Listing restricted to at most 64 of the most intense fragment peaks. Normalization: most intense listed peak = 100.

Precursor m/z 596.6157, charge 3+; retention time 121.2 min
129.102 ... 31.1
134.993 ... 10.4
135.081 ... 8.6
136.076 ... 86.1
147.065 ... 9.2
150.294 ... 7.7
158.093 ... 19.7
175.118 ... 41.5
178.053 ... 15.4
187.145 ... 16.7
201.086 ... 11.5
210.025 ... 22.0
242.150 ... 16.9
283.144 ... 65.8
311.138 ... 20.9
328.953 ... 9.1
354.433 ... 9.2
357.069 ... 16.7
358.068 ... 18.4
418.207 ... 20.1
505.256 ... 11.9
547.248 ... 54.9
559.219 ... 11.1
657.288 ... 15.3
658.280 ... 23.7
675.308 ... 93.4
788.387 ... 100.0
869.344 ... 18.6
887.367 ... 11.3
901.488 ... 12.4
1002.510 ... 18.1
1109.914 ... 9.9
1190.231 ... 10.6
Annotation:
- y1, 175.118
- y3, 418.207
- y4, 547.248
- y5, 675.308
- y6, 788.387
- y7, 901.488
- y8, 1002.510
- b2, 311.138
- b8, 887.367
- y1-NH3, 158.093
- y5-H2O, 657.288
- y5-NH3, 658.280
- b8-H2O, 869.344
- a2, 283.144
- int. AE, 201.086
- int. LQ, 242.150
- immonium Y, 136.076
Possible sequences:
#1 FYMGSAETILQENER	0.99
Mods: none
Elemental formula: C77H118N20O27S
Precursor error: +3.2 ppm
Intensity explained: 74%
Taxon: Leishmania tarentolae
Residues whose order the peaks leave open: F1-Y2, M3-E7, N13-E14

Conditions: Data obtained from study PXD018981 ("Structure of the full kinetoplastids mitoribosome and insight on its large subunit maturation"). Species listed for the study: Leishmania tarentolae and Trypanosoma cruzi cruzi. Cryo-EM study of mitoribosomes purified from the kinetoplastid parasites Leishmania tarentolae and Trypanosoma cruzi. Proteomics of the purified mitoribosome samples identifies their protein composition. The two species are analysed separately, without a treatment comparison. Enzyme used for proteolysis: trypsin. Data were collected on Q Exactive.